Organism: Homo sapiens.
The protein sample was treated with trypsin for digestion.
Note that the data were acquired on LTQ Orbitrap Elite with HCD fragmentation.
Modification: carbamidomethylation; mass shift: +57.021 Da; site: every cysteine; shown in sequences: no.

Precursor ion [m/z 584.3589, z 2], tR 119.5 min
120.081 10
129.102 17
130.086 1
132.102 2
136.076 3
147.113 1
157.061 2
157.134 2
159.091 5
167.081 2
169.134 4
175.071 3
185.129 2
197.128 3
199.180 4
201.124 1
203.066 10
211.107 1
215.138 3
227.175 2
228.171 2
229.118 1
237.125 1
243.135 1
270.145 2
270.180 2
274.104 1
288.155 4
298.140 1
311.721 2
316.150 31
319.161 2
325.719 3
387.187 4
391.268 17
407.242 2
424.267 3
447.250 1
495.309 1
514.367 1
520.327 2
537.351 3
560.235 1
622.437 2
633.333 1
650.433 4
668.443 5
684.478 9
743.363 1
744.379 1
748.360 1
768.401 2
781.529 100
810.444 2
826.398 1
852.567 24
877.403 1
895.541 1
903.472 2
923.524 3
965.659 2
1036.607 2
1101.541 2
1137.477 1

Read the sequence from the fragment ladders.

In neutral form, the 2+ precursor at m/z 584.3589 has a mass of 1166.703 Da.

y ions read from the C-terminal end; the starting point is water plus a proton (19.018):
y1 132.102: +113.084 = L/I
y(n) 514.367: +382.265 = a gap, not read here
y(n) 684.478: +170.111 = possibly A + V, or G + L/I (order not shown)
y(n) 781.529: +97.051 = P
y(n) 852.567: +71.038 = A
y(n) 965.659: +113.092 = L/I
From the final y ion to the whole peptide (MH+): 202.05 = possibly D + S (order not shown)

The b series goes from the N-terminus, and its starting value is a proton (1.007):
b2 203.066: +202.059 = possibly A + M, or D + S (order not shown)
b3 316.150: +113.084 = L/I
b4 387.187: +71.037 = A
b(n) 810.444: +423.257 = a gap, not read here
b(n) 923.524: +113.080 = L/I
b(n) 1036.607: +113.083 = L/I
From the last b ion up to MH+ less water: 113.09 = L/I

Joining the ladders at b 810.444 and y 514.367: 156.09 = R

These singly charged ions give only part of the sequence: [202.059 Da]LAP[170.111 Da]RLLL. I and L are not distinguished.

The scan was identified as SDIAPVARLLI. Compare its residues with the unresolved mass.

202.059: SD, 202.059 by calculation
170.111: VA, 170.106 by calculation
Total: 1166.702 Da calculated, 1166.703 Da from the precursor.

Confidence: confident, 99%
Interpreted peaks:
132.102 → y1
157.134 → internal-IA-CO
169.134 → internal-PV-CO
175.071 → a2
185.129 → internal-IA
197.128 → internal-PV
201.124 → internal-DI-CO
203.066 → b2
227.175 → y2-H2O
229.118 → internal-DI
288.155 → a3
298.140 → b3-H2O
316.150 → b3
387.187 → b4
391.268 → y7^2
424.267 → internal-PVAR
514.367 → y4
537.351 → internal-PVARL
650.433 → internal-PVARLL
684.478 → y6
781.529 → y7
810.444 → b8
852.567 → y8
895.541 → a9
923.524 → b9
965.659 → y9
1036.607 → b10